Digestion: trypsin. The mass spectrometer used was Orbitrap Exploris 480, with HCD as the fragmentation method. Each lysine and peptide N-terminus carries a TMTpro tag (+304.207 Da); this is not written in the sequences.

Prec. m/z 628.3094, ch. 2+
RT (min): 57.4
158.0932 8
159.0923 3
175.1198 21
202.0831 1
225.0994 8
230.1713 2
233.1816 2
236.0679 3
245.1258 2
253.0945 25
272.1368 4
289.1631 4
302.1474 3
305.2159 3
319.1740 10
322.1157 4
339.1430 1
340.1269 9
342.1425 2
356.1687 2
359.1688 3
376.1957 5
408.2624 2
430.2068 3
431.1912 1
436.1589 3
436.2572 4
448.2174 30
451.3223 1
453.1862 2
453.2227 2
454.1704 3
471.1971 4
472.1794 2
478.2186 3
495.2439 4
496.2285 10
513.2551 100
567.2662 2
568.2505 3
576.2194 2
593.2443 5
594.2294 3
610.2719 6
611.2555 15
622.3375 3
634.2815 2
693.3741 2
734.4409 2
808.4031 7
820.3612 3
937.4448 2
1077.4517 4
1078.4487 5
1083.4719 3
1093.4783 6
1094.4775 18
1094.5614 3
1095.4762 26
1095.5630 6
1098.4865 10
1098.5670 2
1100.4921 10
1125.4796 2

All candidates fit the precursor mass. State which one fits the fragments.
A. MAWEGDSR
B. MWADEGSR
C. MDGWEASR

MWADEGSR, labeled B. Matching the b and y ions to the spectrum gives 4 for A, 10 for B and 3 for C.

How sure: secure, 99%
Annotated peaks: 158.0932 y1-NH3; 159.0923 immonium W; 175.1198 y1; 245.1258 y2-NH3; 302.1474 y3-NH3; 305.2159 tag ion; 319.1740 y3; 408.2624 a1; 430.2068 y4-H2O; 431.1912 y4-NH3; 436.2572 b1; 448.2174 y4; 622.3375 b2; 634.2815 y6; 693.3741 b3; 808.4031 b4; 820.3612 y7; 937.4448 b5